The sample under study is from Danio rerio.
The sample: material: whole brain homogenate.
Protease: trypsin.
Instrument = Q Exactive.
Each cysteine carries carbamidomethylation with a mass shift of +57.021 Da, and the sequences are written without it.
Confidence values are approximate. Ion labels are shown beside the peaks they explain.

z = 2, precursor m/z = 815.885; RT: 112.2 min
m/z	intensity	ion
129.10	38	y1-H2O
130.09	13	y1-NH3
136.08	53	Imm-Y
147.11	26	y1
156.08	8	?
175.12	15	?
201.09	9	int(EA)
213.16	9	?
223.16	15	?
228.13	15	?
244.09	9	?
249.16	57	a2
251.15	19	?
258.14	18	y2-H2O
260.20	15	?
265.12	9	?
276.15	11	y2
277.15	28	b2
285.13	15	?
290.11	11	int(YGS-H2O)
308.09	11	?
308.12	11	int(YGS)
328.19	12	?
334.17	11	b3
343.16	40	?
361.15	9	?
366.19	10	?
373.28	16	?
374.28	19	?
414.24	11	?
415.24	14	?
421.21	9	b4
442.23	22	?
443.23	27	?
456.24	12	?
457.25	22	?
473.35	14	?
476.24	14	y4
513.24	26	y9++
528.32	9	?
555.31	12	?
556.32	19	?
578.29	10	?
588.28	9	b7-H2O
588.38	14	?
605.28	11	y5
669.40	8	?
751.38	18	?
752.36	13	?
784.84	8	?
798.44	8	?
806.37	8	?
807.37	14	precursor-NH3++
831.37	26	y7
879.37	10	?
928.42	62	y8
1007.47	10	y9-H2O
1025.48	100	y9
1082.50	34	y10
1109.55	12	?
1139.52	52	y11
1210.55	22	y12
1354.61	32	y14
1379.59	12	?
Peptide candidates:
1) LYGSAGGPPPEEAEEK (99%)
Modifications: none | Theoretical neutral mass: 1629.7522 Da | Explained intensity: 57% | Bonds covered: 12 of 15 | From protein: Endoplasmic reticulum chaperone BIP (hspa5, Q7SZD3) | Protein positions: 632-647